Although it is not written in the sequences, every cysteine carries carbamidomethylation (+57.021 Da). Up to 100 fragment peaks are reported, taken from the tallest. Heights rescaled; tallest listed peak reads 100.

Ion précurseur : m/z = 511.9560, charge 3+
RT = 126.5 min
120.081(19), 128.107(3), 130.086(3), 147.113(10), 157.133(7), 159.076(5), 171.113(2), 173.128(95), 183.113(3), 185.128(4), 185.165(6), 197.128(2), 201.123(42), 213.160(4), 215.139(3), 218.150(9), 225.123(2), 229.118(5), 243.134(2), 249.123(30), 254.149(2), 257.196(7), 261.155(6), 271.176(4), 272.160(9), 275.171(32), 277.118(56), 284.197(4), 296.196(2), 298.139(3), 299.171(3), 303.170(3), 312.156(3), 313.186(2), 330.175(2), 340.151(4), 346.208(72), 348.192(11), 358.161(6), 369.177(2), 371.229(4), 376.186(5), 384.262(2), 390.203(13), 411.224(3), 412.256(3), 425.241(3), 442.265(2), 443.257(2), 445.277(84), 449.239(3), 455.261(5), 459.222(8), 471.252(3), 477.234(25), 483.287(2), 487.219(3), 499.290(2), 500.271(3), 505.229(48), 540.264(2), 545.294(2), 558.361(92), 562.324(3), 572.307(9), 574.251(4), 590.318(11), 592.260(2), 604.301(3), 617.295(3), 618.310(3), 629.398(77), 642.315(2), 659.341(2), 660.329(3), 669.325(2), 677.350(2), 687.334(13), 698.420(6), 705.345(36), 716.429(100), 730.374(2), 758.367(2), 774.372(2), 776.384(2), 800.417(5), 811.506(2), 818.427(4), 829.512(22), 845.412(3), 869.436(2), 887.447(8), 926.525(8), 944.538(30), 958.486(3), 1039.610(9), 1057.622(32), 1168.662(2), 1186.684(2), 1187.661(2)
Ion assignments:
ion	m/z
y1 +K	147.113
y2 +A	218.150
y3 +G	275.171
y4 +A	346.208
y5 +V	445.277
y6 +L	558.361
y7 +A	629.398
y8 +S	716.429
y9 +L	829.512
y10 +D	944.538
y11 +L	1057.622
b2 +TV	201.123
b3 +F	348.192
b4 +E	477.234
b5 +L	590.318
b6 +D	705.345
b7 +L	818.427
y1-NH3	130.086
y8-H2O	698.420
y9-H2O	811.506
y10-H2O	926.525
y11-H2O	1039.610
y12-H2O	1168.662
b2-H2O	183.113
b4-H2O	459.222
b5-H2O	572.307
b6-H2O	687.334
b7-H2O	800.417
b8-H2O	887.447
b9-H2O	958.486
a2	173.128
a4	449.239
a5	562.324
a6	677.350
internal AL-CO	157.133
internal SA	159.076
internal VA	171.113
internal AL	185.128
internal LV-CO	185.165
internal LV	213.160
internal EL-CO	215.139
internal EL-H2O	225.123
internal LD	229.118
internal EL	243.134
internal FE-CO	249.123
internal LSA-H2O	254.149
internal LSA	272.160
internal FE	277.118
internal ALV	284.197
internal VAGA	299.171
internal ELD-H2O	340.151
internal ELD	358.161
internal SALV	371.229
internal VFE	376.186
internal FEL	390.203
internal FELD	505.229
immonium F	120.081
Matches:
- TVFELDLSALVAGAK (0.50)
- TVFEIDLSALVAGAK (0.50)
Mass alone cannot separate the I and L versions.
Neutral mass: 1532.846 Da

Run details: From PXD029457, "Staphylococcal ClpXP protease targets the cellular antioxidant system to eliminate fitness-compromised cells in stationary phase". Biological source: Staphylococcus aureus. Enzyme used for proteolysis: trypsin. MS used: Orbitrap Fusion Lumos.